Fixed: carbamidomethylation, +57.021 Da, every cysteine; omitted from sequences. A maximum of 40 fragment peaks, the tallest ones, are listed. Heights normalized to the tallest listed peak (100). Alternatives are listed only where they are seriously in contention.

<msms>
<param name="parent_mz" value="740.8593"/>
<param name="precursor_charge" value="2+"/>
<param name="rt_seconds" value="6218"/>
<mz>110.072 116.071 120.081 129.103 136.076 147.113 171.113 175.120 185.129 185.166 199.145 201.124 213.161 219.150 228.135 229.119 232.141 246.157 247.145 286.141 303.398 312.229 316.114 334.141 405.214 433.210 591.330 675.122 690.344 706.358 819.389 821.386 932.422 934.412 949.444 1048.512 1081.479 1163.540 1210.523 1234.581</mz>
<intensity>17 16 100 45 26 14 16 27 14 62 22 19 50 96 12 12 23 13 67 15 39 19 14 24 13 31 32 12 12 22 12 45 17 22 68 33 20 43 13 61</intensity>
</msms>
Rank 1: VFADVQDDMTIAR
ID confidence: 99%
Alternative assignments: none
Modified residues: none | Molecular formula: C63H101N17O22S | Calculated mass: 1479.7028 Da | Mass error: +0.9 ppm | Bonds covered: 9 of 12 | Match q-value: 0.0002 | Measured neutral mass: 1479.704 Da | Peptide ends: one end was not made by the enzyme | Residues whose order the peaks leave open: V1-F2, M9-I11
Fragment annotation: F immonium at 120.081, a2 at 219.150, y8 at 949.444, b2 at 247.145, y11 at 1234.581, y7 at 821.386, y10 at 1163.540, y9 at 1048.512, y5 at 591.330, b4 at 433.210, y1 at 175.120, internal FAD at 334.141, y6 at 706.358, y8-17 at 932.422, internal ADV at 286.141, internal IA at 185.129, a4 at 405.214, y2 at 246.157, internal VQ at 228.135

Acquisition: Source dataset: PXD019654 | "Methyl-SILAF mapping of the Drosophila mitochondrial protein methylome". Sampled organism(s): Drosophila melanogaster. For digestion, trypsin was used. Fragmentation was done with HCD.